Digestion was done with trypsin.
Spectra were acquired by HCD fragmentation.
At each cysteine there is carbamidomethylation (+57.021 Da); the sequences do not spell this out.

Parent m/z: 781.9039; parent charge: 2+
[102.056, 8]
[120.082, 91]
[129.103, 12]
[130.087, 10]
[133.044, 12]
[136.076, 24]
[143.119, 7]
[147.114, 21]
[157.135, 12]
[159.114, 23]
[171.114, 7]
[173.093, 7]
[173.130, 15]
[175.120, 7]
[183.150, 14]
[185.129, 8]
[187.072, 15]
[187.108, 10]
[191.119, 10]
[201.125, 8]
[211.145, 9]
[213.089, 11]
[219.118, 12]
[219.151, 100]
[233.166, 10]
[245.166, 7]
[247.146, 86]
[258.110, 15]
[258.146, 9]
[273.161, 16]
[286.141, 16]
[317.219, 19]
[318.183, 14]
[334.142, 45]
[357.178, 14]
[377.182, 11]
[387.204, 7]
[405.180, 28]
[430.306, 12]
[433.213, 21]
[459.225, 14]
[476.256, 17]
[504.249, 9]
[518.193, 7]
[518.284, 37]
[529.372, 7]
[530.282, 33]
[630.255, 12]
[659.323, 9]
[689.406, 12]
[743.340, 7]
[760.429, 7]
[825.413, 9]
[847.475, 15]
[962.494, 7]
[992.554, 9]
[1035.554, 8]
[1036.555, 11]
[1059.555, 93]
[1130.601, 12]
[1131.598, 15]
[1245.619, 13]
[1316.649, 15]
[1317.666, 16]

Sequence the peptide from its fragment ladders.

The precursor has m/z 781.9039 and charge 2+, which gives a neutral mass of 1561.793 Da.

The y-ion series, read from the C-terminus, with a start of 19.018 (water plus a proton):
y1 147.114: +128.096 = K
y3 317.219: +170.105 = a mass that would fit A + V, or G + L/I
y4 430.306: +113.087 = L/I
y5 529.372: +99.066 = V
y6 689.406: +160.034 = C(+57.02)
y8 847.475: +158.069 = a mass that would fit A + S, or G + T
y9 962.494: +115.019 = D
y10 1059.555: +97.061 = P
y11 1130.601: +71.046 = A
y12 1245.619: +115.018 = perhaps D
y13 1316.649: +71.030 = A
What remains between the final y ion and the whole peptide (MH+)? 246.15 = a mass that would fit F + V

b series, N-terminal residue first, counted from a proton (1.007):
b2 247.146: +246.139 = a mass that would fit F + V
b3 318.183: +71.037 = A
b4 433.213: +115.030 = perhaps D
b5 504.249: +71.036 = A

Combined: [246.139]A[115.030]APD[158.069]CVL[170.105]K. These steps give only the mass of each gap. I and L are not distinguished.

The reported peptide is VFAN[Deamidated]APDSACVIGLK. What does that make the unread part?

The gap of 246.139 is VF, calculated 246.137.
The gap of 115.030 is N[Deamidated], calculated 115.027.
The gap of 158.069 is SA, calculated 158.069.
The gap of 170.105 is GL, calculated 170.106.
Calculated mass 1561.781 Da; observed 1561.793 Da.

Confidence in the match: confident, 99%
Fragment assignments: 219.151 (a2), 1059.555 (y10), 120.082 (immonium F), 247.146 (b2), 334.142 (internal FAN[Deamidated]), 530.282 (y10^2), 405.180 (internal FAN[Deamidated]A), 433.213 (b4), 147.114 (y1), 317.219 (y3), 476.256 (a5), 187.072 (internal AN[Deamidated]), 1131.598 (y11+i), 258.110 (internal AN[Deamidated]A), 1316.649 (y13), 847.475 (y8), 318.183 (b3), 1245.619 (y12), 133.044 (immonium C(cam)), 1130.601 (y11), 430.306 (y4), 630.255 (internal PDSACV), 689.406 (y6), 129.103 (y1-H2O), 213.089 (internal PD), 130.087 (y1-NH3), 504.249 (b5), 171.114 (internal IG), 962.494 (y9), 143.119 (internal IG-CO), 529.372 (y5)